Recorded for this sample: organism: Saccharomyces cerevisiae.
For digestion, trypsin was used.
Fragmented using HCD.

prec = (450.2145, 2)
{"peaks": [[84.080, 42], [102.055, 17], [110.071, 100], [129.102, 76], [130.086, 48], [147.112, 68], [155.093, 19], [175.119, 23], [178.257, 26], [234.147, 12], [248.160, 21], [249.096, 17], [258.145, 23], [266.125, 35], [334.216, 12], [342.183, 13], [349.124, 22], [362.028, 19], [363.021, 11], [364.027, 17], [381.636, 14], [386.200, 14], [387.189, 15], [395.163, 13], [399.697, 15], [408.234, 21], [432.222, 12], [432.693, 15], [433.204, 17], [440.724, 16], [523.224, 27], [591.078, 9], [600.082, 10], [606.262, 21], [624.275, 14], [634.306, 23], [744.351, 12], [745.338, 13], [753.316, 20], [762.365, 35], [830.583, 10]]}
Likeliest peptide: HQEQTEK
ID confidence: very high
Modified residues: none
Share of listed intensity explained: 63%
Backbone bonds with an ion: 6 of 6
Precursor neutral mass: 898.414 Da
Specificity: one end was not made by the enzyme
Residues whose order the peaks leave open: none
Identified fragments:
m/z 147.112: y1
m/z 634.306: y5
m/z 762.365: y6
m/z 266.125: b2
m/z 395.163: b3
m/z 523.224: b4
m/z 624.275: b5
m/z 753.316: b6
m/z 129.102: y1-H2O
m/z 130.086: y1-NH3
m/z 258.145: y2-H2O
m/z 744.351: y6-H2O
m/z 745.338: y6-NH3
m/z 249.096: b2-NH3
m/z 606.262: b5-H2O
m/z 84.080: imm. K-NH3
m/z 102.055: imm. E
m/z 110.071: imm. H